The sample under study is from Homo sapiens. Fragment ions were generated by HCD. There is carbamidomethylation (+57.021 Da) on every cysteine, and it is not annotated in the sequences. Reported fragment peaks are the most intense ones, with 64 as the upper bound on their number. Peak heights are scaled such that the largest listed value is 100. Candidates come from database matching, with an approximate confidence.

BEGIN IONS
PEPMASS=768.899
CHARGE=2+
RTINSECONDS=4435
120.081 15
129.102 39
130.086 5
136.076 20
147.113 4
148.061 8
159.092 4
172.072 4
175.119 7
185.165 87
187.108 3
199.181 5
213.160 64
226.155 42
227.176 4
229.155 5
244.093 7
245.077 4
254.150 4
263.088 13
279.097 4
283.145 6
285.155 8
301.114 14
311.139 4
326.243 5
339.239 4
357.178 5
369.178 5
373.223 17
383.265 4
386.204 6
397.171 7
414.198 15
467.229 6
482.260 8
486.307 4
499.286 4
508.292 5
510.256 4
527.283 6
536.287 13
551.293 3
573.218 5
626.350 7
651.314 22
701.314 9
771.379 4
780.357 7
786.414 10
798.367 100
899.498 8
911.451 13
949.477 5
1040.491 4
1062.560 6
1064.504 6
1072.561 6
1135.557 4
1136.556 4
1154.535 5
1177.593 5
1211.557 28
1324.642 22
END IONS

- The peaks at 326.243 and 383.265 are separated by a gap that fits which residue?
  Delta = 57.022; match: glycine (G) (residue mass 57.021).

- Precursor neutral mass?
  The m/z less the proton mass (1.00728), all multiplied by 2, is 1535.783 Da.

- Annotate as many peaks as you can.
  * 798.367 = y6
* 185.165 = a2
* 213.160 = b2
* 226.155 = int. PK
* 1211.557 = y10
* 651.314 = int. PKFYD
* 1324.642 = y11
* 136.076 = Imm-Y
* 373.223 = int. PKF
* 414.198 = int. LGNE
* 120.081 = Imm-F
* 301.114 = int. GNE
* 263.088 = y2
* 911.451 = y7
* 536.287 = int. PKFY
* 701.314 = y5
* 285.155 = int. LGN
* 148.061 = y1
* 780.357 = y6-H2O
* 244.093 = int. NE
* 626.350 = b6
* 283.145 = int. FY-CO
* 199.181 = int. IL-CO
* 326.243 = b3
* 1154.535 = y9
* 357.178 = int. NEL
* 573.218 = y4
* 245.077 = y2-H2O
* 227.176 = int. IL
* 339.239 = int. LPK
* 311.139 = int. FY
* 486.307 = int. LPKF
* 279.097 = int. YD
* 383.265 = b4
* 172.072 = int. GN
* 1040.491 = y8

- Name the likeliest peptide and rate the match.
  #1 VILGNELPKFYDE	0.99

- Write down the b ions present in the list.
  b2, b3, b4 and b6.

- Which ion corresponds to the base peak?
  Assignment for m/z 798.367: y6, i.e. the last 6 residues (PKFYDE), charge 1+.